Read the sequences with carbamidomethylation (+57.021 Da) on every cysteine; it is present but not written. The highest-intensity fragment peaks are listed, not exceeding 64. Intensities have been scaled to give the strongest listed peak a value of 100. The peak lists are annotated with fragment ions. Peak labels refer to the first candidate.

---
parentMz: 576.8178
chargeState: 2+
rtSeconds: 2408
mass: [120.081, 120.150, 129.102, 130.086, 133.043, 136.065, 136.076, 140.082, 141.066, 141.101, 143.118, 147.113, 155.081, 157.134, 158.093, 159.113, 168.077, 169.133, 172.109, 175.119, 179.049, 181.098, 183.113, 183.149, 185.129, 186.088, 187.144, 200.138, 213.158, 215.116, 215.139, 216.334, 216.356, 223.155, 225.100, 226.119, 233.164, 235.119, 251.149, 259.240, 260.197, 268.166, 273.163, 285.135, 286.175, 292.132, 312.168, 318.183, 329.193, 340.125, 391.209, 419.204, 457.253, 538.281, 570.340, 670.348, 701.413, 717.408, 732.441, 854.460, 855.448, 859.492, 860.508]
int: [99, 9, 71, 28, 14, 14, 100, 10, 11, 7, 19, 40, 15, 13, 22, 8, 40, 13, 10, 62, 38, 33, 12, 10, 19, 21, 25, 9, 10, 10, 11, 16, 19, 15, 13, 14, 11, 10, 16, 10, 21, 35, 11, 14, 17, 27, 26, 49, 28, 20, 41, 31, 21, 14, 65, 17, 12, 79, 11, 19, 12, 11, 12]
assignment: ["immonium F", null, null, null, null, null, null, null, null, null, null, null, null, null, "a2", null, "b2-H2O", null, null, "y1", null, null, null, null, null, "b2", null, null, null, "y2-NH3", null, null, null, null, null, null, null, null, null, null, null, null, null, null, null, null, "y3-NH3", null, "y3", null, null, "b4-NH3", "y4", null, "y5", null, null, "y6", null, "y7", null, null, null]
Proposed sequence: QGLHFIQPGR
Estimated confidence: 0.99
Modified residues: none | Theoretical neutral mass: 1151.6200 Da | Bonds covered: 7 of 9 | From protein: ATP-binding protein (PMI1372, B4EWK2) | Residues: 205-214 | Order taken from the database: Q1-G2, P8-G9

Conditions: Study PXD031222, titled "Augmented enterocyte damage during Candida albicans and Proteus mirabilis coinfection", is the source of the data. Species listed for the study: Candida albicans and Proteus mirabilis HI4320. Experimental condition: strain: HI4320; medium: KBM cell culture medium; treatment: none (unconditioned medium); time: 5 h. The protease used was trypsin. The mass spectrometer was Q Exactive HF.